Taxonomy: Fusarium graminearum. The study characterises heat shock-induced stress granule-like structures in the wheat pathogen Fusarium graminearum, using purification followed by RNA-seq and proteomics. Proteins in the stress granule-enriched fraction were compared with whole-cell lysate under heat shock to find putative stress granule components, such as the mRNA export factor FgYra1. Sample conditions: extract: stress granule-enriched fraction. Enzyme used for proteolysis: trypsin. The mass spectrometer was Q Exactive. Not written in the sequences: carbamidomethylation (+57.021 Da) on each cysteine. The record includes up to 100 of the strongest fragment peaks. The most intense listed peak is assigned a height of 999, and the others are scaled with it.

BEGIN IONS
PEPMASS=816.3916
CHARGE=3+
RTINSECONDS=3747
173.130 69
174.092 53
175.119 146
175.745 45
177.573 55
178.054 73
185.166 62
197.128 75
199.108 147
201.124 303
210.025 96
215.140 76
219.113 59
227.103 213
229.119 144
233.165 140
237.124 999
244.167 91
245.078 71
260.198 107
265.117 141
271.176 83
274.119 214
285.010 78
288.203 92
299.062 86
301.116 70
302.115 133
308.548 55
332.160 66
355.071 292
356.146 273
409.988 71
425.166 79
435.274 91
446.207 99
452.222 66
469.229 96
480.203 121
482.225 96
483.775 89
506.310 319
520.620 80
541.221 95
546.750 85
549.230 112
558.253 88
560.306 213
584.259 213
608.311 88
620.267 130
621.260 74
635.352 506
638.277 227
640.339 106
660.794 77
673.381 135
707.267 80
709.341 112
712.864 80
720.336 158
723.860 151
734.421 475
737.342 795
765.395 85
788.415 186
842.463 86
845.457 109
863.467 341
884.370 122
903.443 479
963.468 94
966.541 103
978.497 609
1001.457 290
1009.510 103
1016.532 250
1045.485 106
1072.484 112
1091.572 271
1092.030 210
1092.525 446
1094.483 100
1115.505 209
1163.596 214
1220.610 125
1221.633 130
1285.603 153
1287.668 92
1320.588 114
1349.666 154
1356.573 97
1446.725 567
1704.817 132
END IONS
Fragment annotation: 175.119 y(1) | 288.203 y(2) | 435.274 y(3) | 506.310 y(4) | 635.352 y(5) | 734.421 y(6) | 863.467 y(7) | 978.497 y(8) | 1091.572 y(9) | 1220.610 y(10) | 1349.666 y(11) | 1446.725 y(12) | 723.860 y(12) 2+ | 1092.030 y(20) 2+ | 265.117 b(2) | 1001.457 b(10) | 1356.573 b(13) | 271.176 y(2)-NH3 | 845.457 y(7)-H2O | 884.370 b(9)-H2O | 237.124 a(2) | 356.146 int. PEE | 469.229 int. PEEL | 480.203 int. PGMGH | 584.259 int. PEELD | 1092.525 y(20) 2+ 13C
Plausible peptides:
1. TYPGMGHSAVPEELDEVEAFLR [0.99]
PTMs: none; Monoisotopic mass: 2446.1475 Da; Explained intensity: 44%; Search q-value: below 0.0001; Protein: Acyl-protein thioesterase 1 (FGRAMPH1_01T20223, Q4I8Q4); Protein positions: 207-228; Organism: Gibberella zeae